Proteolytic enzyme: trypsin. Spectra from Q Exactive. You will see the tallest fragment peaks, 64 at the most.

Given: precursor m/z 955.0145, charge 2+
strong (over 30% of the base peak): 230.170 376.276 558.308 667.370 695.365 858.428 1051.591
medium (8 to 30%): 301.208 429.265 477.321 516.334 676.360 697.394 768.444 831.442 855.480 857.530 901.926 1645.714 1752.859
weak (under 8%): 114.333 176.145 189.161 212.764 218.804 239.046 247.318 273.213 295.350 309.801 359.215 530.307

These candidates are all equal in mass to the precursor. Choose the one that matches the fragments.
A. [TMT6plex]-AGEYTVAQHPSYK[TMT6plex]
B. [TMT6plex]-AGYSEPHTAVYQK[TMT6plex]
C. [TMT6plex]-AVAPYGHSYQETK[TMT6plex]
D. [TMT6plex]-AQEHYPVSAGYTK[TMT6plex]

D

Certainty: 99%
Peak labels: 230.17 whole tag, 695.37 b4, 558.31 b3, 1051.59 y8, 376.28 y1, 858.43 b5, 667.37 y10-H2O^2+, 429.27 b2, 855.48 y6, 477.32 y2, 301.21 b1, 768.44 y5, 676.36 y10^2+, 273.21 a1, 530.31 a3